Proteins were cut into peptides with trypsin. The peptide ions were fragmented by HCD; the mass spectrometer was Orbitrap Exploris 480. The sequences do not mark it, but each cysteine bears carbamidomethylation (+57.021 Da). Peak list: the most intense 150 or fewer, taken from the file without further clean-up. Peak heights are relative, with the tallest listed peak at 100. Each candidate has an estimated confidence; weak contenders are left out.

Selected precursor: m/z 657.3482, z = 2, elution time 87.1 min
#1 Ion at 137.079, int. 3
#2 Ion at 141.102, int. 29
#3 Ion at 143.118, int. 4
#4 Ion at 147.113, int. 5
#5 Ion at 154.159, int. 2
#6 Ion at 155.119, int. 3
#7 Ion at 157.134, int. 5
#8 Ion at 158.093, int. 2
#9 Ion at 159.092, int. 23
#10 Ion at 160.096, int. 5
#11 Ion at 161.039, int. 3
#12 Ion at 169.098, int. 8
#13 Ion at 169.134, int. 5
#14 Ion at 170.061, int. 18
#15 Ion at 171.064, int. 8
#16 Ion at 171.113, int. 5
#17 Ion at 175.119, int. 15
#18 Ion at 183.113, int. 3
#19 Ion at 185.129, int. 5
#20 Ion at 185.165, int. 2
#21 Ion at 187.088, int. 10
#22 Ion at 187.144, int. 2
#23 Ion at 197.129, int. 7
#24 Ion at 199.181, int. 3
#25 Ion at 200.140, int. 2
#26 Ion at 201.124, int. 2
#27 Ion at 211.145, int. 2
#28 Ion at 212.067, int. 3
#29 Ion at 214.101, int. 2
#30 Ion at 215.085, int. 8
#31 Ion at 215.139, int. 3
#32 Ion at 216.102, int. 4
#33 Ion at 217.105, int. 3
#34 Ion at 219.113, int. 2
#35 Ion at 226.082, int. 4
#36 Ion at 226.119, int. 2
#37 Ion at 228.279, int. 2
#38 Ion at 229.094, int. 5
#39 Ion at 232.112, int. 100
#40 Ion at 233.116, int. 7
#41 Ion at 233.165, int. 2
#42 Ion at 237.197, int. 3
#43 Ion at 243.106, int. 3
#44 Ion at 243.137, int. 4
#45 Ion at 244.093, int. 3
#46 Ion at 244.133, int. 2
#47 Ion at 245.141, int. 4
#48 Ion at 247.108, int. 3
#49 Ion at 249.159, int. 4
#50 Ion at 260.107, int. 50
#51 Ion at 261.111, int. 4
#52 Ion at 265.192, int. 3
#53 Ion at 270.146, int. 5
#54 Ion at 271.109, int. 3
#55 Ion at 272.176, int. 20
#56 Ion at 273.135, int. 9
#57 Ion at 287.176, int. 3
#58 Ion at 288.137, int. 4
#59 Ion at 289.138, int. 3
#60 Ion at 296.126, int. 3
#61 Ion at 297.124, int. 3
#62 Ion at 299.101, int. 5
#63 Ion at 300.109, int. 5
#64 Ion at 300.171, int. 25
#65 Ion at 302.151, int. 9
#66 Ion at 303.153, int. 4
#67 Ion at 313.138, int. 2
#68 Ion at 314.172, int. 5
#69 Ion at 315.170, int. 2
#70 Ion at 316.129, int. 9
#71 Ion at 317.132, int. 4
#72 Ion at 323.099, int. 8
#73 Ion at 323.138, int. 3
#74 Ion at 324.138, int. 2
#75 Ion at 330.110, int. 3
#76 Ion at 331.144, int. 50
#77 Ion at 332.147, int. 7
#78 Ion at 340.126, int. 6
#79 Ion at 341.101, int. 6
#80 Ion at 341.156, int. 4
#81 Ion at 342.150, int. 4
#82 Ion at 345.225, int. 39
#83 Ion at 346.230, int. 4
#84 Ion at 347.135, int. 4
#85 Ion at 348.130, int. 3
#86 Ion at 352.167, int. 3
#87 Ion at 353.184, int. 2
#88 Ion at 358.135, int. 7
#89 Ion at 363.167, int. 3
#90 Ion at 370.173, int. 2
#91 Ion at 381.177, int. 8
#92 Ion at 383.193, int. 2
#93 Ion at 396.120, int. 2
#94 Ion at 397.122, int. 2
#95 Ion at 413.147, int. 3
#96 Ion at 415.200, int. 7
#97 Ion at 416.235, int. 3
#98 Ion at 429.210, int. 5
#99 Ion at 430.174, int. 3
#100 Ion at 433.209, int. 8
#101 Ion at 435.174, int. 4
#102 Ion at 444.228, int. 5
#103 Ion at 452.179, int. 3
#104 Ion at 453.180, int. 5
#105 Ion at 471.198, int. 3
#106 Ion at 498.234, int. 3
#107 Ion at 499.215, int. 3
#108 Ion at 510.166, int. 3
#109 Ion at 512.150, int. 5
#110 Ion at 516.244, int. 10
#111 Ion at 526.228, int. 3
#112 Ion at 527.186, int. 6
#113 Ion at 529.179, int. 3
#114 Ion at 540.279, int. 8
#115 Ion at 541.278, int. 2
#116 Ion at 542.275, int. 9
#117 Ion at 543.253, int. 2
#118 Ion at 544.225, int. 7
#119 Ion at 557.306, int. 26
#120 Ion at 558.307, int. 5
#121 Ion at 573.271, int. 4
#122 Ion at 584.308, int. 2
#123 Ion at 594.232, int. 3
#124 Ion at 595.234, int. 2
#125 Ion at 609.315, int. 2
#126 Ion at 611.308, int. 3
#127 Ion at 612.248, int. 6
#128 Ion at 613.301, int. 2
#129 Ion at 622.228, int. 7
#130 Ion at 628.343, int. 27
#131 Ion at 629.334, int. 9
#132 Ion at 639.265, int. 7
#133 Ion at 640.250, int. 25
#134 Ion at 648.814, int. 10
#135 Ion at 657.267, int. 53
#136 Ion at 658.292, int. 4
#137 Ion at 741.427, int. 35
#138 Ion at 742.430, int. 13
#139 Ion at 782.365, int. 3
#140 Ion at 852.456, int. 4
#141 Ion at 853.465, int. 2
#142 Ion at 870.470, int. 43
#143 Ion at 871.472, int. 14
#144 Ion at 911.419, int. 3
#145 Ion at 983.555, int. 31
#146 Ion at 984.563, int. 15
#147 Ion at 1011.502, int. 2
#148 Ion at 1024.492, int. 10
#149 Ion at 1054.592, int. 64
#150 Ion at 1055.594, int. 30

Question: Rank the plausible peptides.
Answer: CVALELAPDGIR
Assignment confidence: 99%

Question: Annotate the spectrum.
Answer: a2 (232.112) | y10 (1054.592) | b3 (331.144) | b2 (260.107) | y8 (870.470) | y3 (345.225) | y7 (741.427) | y9 (983.555) | y10 iso1 (1055.594) | internal-AP-CO (141.102) | y6 (628.343) | y5 (557.306) | y1 (175.119) | y9 iso1 (984.563) | y8 iso1 (871.472) | y7 iso1 (742.430) | internal-AP (169.098) | y5-NH3 (540.279) | b3 iso1 (332.147) | a2 iso1 (233.116) | internal-AL-CO (157.134) | b4 (444.228) | internal-ALE (314.172) | internal-AL (185.129) | y5 iso1 (558.307) | internal-VA (171.113) | b5 (573.271) | y8-H2O (852.456) | internal-LE (243.137) | y3 iso1 (346.230) | b2 iso1 (261.111) | internal-VA-CO (143.118) | internal-LE-CO (215.139) | a4 (416.235) | internal-PDGI (383.193) | y1-NH3 (158.093) | y8-H2O iso1 (853.465) | y5-NH3 iso1 (541.278)

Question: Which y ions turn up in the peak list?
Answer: y1, y3, y5, y6, y7, y8, y9 and y10.

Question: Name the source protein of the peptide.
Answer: Ketoreductase domain-containing protein (101736202, A0A8R1WN93), residues 167 to 178.